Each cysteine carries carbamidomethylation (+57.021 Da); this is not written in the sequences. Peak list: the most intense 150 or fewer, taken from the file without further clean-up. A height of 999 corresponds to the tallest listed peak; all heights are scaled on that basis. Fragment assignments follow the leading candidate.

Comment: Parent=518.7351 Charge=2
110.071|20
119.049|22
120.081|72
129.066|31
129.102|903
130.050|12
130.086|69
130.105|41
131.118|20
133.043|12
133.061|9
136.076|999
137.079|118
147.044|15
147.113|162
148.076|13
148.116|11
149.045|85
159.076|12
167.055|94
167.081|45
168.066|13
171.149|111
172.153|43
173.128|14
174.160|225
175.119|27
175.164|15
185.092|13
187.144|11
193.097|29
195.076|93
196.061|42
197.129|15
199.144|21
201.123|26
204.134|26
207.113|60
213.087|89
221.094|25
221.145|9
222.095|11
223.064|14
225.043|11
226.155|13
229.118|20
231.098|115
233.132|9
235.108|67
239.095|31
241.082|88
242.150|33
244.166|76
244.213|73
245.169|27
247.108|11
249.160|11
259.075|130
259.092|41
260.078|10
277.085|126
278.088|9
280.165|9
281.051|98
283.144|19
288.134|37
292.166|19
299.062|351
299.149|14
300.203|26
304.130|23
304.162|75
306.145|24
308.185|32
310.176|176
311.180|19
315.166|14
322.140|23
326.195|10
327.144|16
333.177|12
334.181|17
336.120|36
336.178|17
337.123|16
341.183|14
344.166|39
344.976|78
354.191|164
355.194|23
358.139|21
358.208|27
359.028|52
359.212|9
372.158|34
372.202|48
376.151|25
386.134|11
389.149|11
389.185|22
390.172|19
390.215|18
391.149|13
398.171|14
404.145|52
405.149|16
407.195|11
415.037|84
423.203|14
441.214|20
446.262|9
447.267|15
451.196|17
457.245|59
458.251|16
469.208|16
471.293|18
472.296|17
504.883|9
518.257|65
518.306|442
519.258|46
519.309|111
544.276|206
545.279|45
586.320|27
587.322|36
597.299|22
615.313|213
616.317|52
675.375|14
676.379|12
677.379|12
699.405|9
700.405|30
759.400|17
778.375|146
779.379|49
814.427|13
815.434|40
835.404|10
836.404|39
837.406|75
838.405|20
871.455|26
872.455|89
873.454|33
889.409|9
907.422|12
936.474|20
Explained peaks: 120.081 (imm. F), 129.102 (y1-H2O), 130.086 (y1-NH3), 130.105 (y1-H2O iso1), 136.076 (imm. Y), 137.079 (imm. Y iso1), 147.113 (y1), 148.116 (y1 iso1), 231.098 (a2), 241.082 (b2-H2O), 259.092 (b2), 288.134 (internal ASF-H2O), 292.166 (y2-H2O), 304.130 (internal YAS-H2O), 306.145 (internal ASF), 310.176 (y2), 311.180 (y2 iso1), 322.140 (internal YAS), 398.171 (internal SFY), 404.145 (b3-H2O), 405.149 (b3-H2O iso1), 457.245 (y3), 458.251 (y3 iso1), 469.208 (internal YASF), 544.276 (y4), 545.279 (y4 iso1), 597.299 (y5-H2O), 615.313 (y5), 616.317 (y5 iso1), 778.375 (y6), 779.379 (y6 iso1), 889.409 (y7-H2O), 907.422 (y7)
Suggested sequence: EEYASFYK
Posterior probability: 99%
Formula: C49H65N9O16; Precursor mass error: +0.7 ppm; Explained intensity: 45%; Neutral mass: 1035.456 Da; Order taken from the database: none

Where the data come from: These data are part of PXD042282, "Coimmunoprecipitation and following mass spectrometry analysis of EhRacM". The sample derives from Entamoeba histolytica HM-1:IMSS. DSP crosslinking, anti-HA agarose immunoprecipitation, HA-peptide elution; SP3 cleanup, reduction/alkylation, on-bead trypsin digestion; nanoLC C18 reverse-phase, Orbitrap Fusion Lumos DDA with HCD; Mascot/Scaffold search. Sample details: strain: HM-1:IMSS; material: trophozoites; genotype: HA-EhRacM overexpression; treatment: DSP crosslinking; medium: BIS medium; extract: anti-HA co-immunoprecipitation eluate. The peptides come from proteins digested with trypsin. The spectra were recorded on Orbitrap Fusion Lumos.